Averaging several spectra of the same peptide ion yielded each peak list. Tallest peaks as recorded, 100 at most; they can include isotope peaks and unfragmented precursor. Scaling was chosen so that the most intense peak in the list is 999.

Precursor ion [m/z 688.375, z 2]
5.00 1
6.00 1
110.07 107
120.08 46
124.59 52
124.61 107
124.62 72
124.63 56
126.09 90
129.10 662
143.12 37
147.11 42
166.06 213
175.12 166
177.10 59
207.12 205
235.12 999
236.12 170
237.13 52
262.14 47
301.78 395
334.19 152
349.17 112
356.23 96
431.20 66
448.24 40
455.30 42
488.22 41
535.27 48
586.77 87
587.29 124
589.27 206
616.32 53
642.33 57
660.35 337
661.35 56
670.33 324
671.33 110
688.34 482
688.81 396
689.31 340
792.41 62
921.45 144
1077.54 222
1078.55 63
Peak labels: y(1)+ = 147.11, y(2)+ = 262.14, y(3)+ = 349.17, y(4)+ = 448.24, y(5)+ = 535.27, y(8)+ = 792.41, y(9)+ = 921.45, y(11)+ = 1077.54, b(4)+ = 356.23, b(5)+ = 455.30, y(1)-H2O+ = 129.10, a(2)+ = 143.12, y(11)+ M+1 = 1078.55
Call: VAKGVEGVTSVSDK
Posterior probability: 99%
Also possible: none
Modified residues: none | Theoretical neutral mass: 1374.7355 Da | Matched intensity: 22% | Bond coverage: 9 of 13 | Organism: Escherichia coli | Stretches of unproven order: V1-K3, G7-T9

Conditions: The sample under study is from Escherichia coli. Fragmentation | HCD.